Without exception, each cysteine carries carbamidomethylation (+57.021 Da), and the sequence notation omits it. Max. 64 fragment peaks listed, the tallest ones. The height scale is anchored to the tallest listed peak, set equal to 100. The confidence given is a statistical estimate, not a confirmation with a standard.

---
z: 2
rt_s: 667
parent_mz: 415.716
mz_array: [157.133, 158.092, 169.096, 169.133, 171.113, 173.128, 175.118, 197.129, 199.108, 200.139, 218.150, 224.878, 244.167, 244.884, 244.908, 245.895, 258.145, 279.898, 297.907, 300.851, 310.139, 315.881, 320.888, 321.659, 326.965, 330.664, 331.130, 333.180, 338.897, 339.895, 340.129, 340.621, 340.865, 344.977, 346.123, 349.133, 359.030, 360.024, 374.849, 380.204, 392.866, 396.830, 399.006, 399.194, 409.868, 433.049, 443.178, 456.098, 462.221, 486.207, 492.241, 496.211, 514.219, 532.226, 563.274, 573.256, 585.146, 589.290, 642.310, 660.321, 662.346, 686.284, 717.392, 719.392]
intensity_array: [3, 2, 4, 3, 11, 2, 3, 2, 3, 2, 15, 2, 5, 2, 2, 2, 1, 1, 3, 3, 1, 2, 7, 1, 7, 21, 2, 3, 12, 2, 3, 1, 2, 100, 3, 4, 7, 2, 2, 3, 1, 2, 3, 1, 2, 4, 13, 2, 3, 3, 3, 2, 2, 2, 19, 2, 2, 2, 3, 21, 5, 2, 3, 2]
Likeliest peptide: AVPTEDAK - 0.99
Molecular formula: C35H59N9O14 | Calculated monoisotopic mass: 829.4181 Da | Explained intensity: 33% | Backbone bonds with an ion: 5 of 7 | Observed mass: 829.417 Da
Fragment annotation: 218.150 y2; 333.180 y3; 462.221 y4; 563.274 y5; 660.321 y6; 330.664 y6^2+; 171.113 b2; 200.139 y2-18; 642.310 y6-18; 321.659 y6-18^2+; 346.123 internal TED; 443.178 internal PTED; 514.219 internal PTEDA

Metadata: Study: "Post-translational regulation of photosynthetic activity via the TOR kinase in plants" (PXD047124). Origin (species): Nicotiana benthamiana. Sample conditions: material: leaf; treatment: biotin labelling; time: 30 min; extract: streptavidin enrichment of biotinylated proteins. The proteins had been digested by trypsin. MS2 spectra: HCD, acquired on Q Exactive.